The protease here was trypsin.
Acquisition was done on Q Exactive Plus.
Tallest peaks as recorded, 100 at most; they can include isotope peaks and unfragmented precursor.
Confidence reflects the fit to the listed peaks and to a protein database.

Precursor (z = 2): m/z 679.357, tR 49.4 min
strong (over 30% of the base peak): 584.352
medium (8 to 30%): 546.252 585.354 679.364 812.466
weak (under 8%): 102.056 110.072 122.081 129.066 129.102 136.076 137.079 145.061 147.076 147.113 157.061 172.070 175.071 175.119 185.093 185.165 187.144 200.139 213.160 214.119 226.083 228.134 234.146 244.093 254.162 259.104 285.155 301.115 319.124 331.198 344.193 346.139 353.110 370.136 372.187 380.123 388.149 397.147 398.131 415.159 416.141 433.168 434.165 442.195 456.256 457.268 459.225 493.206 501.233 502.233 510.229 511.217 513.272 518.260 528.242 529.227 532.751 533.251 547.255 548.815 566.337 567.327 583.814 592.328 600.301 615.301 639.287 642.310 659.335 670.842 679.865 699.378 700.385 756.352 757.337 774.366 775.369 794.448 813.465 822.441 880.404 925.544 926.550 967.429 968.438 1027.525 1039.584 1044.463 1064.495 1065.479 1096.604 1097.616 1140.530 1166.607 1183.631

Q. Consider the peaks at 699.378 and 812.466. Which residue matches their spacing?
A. Taking the difference yields 113.088, in agreement with leucine or isoleucine (L/I), residue mass 113.084.

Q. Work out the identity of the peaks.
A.
y1	147.113
y2	234.146
y3	331.198
y5	584.352
y6	699.378
y7	812.466
y8	925.544
y9	1039.584
y10	1096.604
y10(2+)	548.815
y11	1183.631
y11(2+)	592.328
b2	175.071
b4	319.124
b5	433.168
b6	546.252
b7	659.335
b8	774.366
b10	1027.525
y1-18	129.102
y5-18	566.337
y5-17	567.327
y7-18	794.448
y11-17	1166.607
y11-17(2+)	583.814
b2-18	157.061
b3-18	244.093
b4-18	301.115
b5-18	415.159
b5-17	416.141
b6-18	528.242
b6-17	529.227
b7-17	642.310
b8-18	756.352
b8-17	757.337
a2	147.076
a6	518.260
precursor-17(2+)	670.842
SG internal	145.061
GN internal	172.070
PS internal	185.093
NI-28 internal	200.139
NI internal	228.134
PR internal	254.162
SGN internal	259.104
GNI internal	285.155
SSGN internal	346.139
SGNI internal	372.187
b6 isotope	547.255
y5 isotope	585.354
y6 isotope	700.385
b8 isotope	775.369
y7 isotope	813.465
y8 isotope	926.550
y10 isotope	1097.616

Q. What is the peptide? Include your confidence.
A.
- SSSGNILDPRPSK, probability 99%